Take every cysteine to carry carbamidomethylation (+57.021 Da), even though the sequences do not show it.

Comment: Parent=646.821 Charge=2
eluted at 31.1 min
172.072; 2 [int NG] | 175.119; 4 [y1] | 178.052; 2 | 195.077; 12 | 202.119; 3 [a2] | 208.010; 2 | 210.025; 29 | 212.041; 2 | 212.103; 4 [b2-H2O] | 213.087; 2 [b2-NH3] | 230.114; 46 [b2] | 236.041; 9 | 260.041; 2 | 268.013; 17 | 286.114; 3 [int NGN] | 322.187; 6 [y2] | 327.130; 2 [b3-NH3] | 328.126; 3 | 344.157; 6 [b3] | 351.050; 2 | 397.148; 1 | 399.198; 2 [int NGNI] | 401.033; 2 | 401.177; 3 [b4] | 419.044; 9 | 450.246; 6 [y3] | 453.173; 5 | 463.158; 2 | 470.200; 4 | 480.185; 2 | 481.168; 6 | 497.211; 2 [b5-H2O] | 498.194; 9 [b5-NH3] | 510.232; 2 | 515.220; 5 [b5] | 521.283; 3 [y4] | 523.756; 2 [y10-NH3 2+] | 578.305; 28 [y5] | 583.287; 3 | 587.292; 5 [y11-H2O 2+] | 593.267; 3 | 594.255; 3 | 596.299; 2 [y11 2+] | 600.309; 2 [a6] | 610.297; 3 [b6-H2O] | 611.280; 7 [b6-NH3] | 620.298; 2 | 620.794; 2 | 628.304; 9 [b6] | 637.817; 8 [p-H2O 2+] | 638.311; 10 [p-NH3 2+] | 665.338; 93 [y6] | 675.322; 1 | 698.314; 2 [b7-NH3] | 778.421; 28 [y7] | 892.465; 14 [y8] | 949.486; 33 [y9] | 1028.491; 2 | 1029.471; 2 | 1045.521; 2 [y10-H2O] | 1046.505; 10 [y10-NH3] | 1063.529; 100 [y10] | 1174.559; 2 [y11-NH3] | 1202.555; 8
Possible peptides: {"TQNGNISGAQFR": "99%"}
Modified residues: none | Elemental formula: C53H85N19O19 | Bond coverage: 11 of 11 | Protein's organism: Dehalococcoides mccartyi | Residues whose order the peaks leave open: none

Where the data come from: This sample is of Dehalococcoides mccartyi CBDB1 origin. Recorded for this sample: strain: CBDB1; material: cells; medium: carbonate-buffered synthetic medium with acetate, hydrogen and 1,2,3-trichlorobenzene. Protease for the digest: trypsin.